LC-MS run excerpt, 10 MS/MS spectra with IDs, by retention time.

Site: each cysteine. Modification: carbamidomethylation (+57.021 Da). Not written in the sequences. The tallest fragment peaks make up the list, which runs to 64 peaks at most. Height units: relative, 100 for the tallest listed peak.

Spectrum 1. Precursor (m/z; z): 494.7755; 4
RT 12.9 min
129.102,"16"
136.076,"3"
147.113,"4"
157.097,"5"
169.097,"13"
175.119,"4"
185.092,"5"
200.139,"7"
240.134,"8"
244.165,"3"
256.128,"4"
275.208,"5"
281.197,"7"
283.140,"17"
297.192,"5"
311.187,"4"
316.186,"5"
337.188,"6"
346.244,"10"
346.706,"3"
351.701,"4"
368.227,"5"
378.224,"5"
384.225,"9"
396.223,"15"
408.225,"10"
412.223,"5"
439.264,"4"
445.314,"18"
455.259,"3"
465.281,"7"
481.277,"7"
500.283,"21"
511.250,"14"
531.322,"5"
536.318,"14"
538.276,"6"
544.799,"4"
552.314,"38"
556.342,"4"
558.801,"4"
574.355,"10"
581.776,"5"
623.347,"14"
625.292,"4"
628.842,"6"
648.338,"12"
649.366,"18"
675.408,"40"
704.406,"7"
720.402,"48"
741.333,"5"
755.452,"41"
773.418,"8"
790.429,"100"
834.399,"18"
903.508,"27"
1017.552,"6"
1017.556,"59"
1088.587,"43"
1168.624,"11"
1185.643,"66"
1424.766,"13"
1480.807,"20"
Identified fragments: y(1)-H2O at 129.10 | y(1) at 147.11 | a(2) at 157.10 | int PA at 169.10 | b(2) at 185.09 | int AK at 200.14 | int APA at 240.13 | b(3) at 256.13 | y(2) at 275.21 | int PAN at 283.14 | int PAK at 297.19 | int PAPA at 337.19 | y(3) at 346.24 | b(8)-H2O^2 at 351.70 | int AKPA at 368.23 | b(4) at 384.23 | b(9)^2 at 396.22 | int PAPAA at 408.23 | y(4) at 445.31 | int PAKPA at 465.28 | b(5) at 481.28 | int PANLD at 511.25 | y(10)^2 at 544.80 | b(6) at 552.31 | y(5)-H2O at 556.34 | y(5) at 574.36 | y(12)^2 at 628.84 | b(7) at 649.37 | y(6) at 675.41 | b(8) at 720.40 | y(7) at 790.43 | y(8) at 903.51 | y(9) at 1017.56 | y(10) at 1088.59 | y(11) at 1185.64 | y(14) at 1424.77
Best match: SPAKPAPAAPANLDTEVAKK, probability 99%
Mods: none
Theoretical neutral mass: 1975.0738 Da
Share of listed intensity explained: 73%
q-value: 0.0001
Protein: PB1 domain-containing protein (CHLRE_10g430501v5, A0A2K3D9U2)
Observed mass: 1975.073 Da

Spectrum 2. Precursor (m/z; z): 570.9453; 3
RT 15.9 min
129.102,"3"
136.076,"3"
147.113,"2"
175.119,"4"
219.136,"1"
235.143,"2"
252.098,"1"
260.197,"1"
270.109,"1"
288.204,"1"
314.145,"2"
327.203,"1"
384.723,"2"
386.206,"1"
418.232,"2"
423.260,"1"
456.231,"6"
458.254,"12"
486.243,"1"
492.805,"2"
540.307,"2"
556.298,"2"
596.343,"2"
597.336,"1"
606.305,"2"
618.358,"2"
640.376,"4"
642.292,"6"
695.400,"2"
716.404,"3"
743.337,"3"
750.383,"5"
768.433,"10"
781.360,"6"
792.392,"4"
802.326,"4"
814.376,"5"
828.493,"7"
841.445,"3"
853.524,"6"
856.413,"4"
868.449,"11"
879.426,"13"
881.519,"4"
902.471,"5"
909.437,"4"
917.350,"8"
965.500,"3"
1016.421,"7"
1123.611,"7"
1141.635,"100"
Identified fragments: y(1) at 175.12 | y(4) at 456.23 | b(6) at 596.34 | y(6) at 642.29 | b(7) at 695.40 | y(7) at 802.33 | y(8) at 917.35 | y(9) at 1016.42
Best match: LPGTVQVVDCGEGSHR, probability 90%
Mods: only the fixed ones
Theoretical neutral mass: 1709.8155 Da
Share of listed intensity explained: 13%
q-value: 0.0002
Protein: Metallo-beta-lactamase domain-containing protein (CHLRE_12g492250v5, A0A2K3D1X6)
Observed mass: 1709.814 Da

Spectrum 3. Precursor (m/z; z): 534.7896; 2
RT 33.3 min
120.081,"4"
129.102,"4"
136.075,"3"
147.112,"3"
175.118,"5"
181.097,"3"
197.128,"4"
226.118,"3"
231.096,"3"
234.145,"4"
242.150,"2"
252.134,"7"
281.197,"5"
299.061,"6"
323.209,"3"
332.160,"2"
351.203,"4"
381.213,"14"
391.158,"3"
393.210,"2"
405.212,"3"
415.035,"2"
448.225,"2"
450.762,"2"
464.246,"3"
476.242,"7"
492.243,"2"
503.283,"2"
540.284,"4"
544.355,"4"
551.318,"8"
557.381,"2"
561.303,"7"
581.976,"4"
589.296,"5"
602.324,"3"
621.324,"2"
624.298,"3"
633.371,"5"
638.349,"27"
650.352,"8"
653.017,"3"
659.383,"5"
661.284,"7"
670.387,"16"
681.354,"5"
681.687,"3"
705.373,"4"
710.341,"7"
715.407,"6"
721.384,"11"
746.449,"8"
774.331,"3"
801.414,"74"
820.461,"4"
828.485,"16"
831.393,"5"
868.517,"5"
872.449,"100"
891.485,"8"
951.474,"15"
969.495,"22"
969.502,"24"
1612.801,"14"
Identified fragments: imm F at 120.08 | y(1)-H2O at 129.10 | imm Y at 136.08 | y(1) at 147.11 | b(2) at 197.13 | y(2) at 234.15 | int PAY at 332.16 | y(3) at 381.21 | int SGIF at 405.21 | y(5) at 551.32 | int PAYSGI at 589.30 | y(6)-NH3 at 621.32 | y(6) at 638.35 | y(7) at 801.41 | y(8) at 872.45 | y(9) at 969.50
Best match: VPAYSGIFSK, probability 99%
Mods: none
Theoretical neutral mass: 1067.5651 Da
Share of listed intensity explained: 51%
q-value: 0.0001
Protein: V-type proton ATPase subunit (CHLRE_03g176250v5, A8IDY0)
Observed mass: 1067.565 Da

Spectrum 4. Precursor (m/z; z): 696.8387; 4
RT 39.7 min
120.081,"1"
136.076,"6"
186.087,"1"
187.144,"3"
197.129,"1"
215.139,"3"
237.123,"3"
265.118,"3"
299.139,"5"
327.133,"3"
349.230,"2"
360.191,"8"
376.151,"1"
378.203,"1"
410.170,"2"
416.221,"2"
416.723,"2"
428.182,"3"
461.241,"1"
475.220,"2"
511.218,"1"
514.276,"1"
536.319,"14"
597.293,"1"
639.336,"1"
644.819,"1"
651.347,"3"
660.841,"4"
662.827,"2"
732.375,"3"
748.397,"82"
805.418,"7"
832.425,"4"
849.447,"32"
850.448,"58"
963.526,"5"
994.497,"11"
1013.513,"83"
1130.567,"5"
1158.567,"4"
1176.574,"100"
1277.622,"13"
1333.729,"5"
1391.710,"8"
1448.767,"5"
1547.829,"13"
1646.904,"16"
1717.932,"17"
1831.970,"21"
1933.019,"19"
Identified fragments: imm F at 120.08 | b(2) at 186.09 | y(9)^3 at 360.19 | y(19)^3 at 732.38 | y(8) at 963.53 | y(11) at 1333.73 | y(12) at 1448.77 | y(13) at 1547.83 | y(14) at 1646.90 | y(15) at 1717.93 | y(16) at 1831.97 | y(17) at 1933.02
Best match: ANFEGADM(ox)TNAVVDRVDFTNANLKR, probability 90%
Mods: oxidation on M8
Theoretical neutral mass: 2783.3297 Da
Share of listed intensity explained: 19%
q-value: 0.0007
Protein: Thylakoid lumenal 17.4 kDa protein, chloroplastic (CHLRE_09g404000v5, A0A2K3DCL9)
Observed mass: 2783.326 Da
Probable co-eluting peptide: LTYYTPDYVVR (2+, m/z 695.36): b(2) at 215.14 | b(3) at 378.20 | y(4) at 536.32 | y(5) at 651.35 | y(6) at 748.40 | y(7) at 849.45

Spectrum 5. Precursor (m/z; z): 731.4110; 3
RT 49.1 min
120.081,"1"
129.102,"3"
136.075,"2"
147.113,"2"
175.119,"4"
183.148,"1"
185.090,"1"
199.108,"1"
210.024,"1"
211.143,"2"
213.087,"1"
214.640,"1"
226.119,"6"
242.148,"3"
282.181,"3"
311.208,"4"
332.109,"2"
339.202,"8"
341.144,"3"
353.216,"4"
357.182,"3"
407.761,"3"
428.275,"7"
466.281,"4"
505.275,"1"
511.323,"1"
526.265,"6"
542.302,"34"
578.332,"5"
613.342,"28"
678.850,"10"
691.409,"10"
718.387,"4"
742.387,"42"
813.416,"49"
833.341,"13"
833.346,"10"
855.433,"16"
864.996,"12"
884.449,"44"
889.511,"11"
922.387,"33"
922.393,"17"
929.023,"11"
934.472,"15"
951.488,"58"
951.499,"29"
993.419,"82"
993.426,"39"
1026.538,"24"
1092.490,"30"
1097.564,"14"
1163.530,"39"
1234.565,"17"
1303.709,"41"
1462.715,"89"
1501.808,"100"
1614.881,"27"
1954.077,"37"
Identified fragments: y(1) at 175.12 | y(3)^2 at 214.64 | int PGA at 226.12 | int GAL at 242.15 | int PIA at 282.18 | int PGAL at 339.20 | int PIAA at 353.22 | y(3) at 428.28 | y(4)-NH3 at 526.27 | b(6) at 578.33 | b(7) at 691.41 | b(9) at 889.51 | y(8)-NH3 at 934.47 | y(8) at 951.50 | y(12) at 1303.71 | y(14) at 1501.81 | y(15) at 1614.88
Best match: (pyro)-QKPGALLPTPIAAPPVDDRPR, probability 90%
Mods: cyclisation to pyroglutamate on the N-terminus
Theoretical neutral mass: 2191.2113 Da
Share of listed intensity explained: 26%
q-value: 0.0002
Protein: Uncharacterized protein (CHLRE_16g656250v5, A8J8G5)
Observed mass: 2191.211 Da

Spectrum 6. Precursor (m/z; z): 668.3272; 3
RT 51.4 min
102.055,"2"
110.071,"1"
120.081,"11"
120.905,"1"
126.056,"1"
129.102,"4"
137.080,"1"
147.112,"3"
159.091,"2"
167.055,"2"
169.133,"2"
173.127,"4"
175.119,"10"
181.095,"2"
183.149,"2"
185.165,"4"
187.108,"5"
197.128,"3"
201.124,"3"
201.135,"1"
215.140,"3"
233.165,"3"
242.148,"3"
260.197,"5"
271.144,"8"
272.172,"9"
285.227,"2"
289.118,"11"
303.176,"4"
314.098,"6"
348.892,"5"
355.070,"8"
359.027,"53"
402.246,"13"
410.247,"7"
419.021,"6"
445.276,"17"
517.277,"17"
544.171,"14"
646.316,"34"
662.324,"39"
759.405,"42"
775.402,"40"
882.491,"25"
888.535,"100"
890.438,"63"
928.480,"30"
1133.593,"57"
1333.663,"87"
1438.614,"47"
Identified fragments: imm E at 102.06 | imm H at 110.07 | imm F at 120.08 | a(2) at 173.13 | y(1) at 175.12 | b(2) at 201.12 | y(3) at 303.18 | y(4) at 402.25 | y(5) at 517.28 | y(6) at 646.32 | parent-H2O^3 at 662.32 | y(7) at 759.41
Best match: LSSLNHGDCFLLEDVGAR, probability 90%
Mods: only the fixed ones
Theoretical neutral mass: 2001.9578 Da
Share of listed intensity explained: 22%
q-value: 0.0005
Protein: Gelsolin-like domain-containing protein (CHLRE_12g555550v5, A0A2K3D5U6)
Observed mass: 2001.960 Da

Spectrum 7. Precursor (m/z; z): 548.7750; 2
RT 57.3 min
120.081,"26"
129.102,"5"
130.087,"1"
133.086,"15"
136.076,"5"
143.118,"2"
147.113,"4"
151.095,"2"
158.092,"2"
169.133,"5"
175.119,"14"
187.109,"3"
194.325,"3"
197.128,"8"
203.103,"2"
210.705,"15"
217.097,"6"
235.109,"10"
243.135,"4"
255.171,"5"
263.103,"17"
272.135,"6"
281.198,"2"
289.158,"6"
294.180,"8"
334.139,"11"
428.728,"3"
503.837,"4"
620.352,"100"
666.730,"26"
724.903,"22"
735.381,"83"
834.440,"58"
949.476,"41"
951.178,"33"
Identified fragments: imm F at 120.08 | y(1)-NH3 at 158.09 | y(1) at 175.12 | a(2) at 235.11 | b(2) at 263.10 | y(2)-NH3 at 272.14 | y(2) at 289.16 | int DAF at 334.14 | y(5) at 620.35 | y(6) at 735.38 | y(7) at 834.44 | y(8) at 949.48
Best match: FDVDAFINR, probability 99%
Mods: none
Theoretical neutral mass: 1095.5349 Da
Share of listed intensity explained: 67%
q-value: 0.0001
Observed mass: 1095.535 Da

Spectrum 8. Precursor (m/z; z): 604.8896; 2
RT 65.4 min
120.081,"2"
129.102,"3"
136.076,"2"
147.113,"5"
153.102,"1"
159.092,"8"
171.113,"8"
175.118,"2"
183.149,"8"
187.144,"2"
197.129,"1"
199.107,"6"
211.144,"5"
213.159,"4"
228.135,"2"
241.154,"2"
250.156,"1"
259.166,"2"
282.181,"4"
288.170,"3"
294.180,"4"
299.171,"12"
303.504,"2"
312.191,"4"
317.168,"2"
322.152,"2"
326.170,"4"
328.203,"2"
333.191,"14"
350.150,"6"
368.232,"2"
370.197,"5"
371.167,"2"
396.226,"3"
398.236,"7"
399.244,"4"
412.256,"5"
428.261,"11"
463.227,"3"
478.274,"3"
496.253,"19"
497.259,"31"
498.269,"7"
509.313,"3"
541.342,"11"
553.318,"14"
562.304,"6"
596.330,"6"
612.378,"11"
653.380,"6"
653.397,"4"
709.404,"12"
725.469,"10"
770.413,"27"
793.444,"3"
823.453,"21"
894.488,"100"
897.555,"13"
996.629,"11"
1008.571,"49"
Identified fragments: y(1) at 175.12 | b(2) at 213.16 | y(3)-NH3 at 368.23 | y(6) at 612.38 | y(7) at 725.47 | y(9) at 897.56 | y(10) at 996.63
Best match: VLVTAIGLGLPR, probability 90%
Mods: none
Theoretical neutral mass: 1207.7652 Da
Share of listed intensity explained: 10%
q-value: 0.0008
Protein: RanBP-type and C3HC4-type zinc finger-containing protein 1 (CHLRE_10g438200v5, A0A2K3DAB9)
Observed mass: 1207.765 Da

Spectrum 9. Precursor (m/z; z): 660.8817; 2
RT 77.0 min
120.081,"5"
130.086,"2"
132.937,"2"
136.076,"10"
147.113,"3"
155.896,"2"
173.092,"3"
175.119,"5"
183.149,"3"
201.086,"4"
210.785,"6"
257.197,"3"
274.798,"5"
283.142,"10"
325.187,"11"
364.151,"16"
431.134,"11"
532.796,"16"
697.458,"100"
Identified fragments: imm F at 120.08 | y(1)-NH3 at 130.09 | imm Y at 136.08 | y(1) at 147.11 | a(2) at 173.09 | b(2) at 201.09 | int PAGV at 325.19 | b(3) at 364.15 | y(7) at 697.46
Best match: AEYFIPAGVLLK, probability 90%
Mods: none
Theoretical neutral mass: 1319.7489 Da
Share of listed intensity explained: 70%
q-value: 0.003
Protein: DNA-directed RNA polymerase subunit beta (CHLRE_07g322176v5, A0A2K3DJ39)
Observed mass: 1319.749 Da

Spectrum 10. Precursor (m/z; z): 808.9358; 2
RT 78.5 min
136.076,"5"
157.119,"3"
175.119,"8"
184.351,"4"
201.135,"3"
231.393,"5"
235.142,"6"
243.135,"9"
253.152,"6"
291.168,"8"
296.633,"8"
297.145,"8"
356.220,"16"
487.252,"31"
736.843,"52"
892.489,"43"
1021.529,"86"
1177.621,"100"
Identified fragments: y(1) at 175.12 | y(8) at 892.49 | y(9) at 1021.53 | y(11) at 1177.62
Best match: LPTQGVEAFLAESVR, probability 90%
Mods: none
Theoretical neutral mass: 1615.8570 Da
Share of listed intensity explained: 59%
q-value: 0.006
Protein: Aldehyde dehydrogenase domain-containing protein (CHLRE_12g501050v5, A0A2K3D385)
Observed mass: 1615.857 Da

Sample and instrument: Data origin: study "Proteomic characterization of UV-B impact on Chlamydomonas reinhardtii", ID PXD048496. The sample material stems from Chlamydomonas reinhardtii. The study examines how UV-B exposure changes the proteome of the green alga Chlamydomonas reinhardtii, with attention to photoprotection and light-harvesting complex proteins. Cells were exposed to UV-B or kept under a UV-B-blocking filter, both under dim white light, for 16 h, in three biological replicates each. Recorded for this sample: material: cells, membrane-enriched pellet; treatment: UV-B; time: 16 h; medium: High Salt Medium. The protein sample was treated with trypsin for digestion. Source instrument: Q Exactive HF.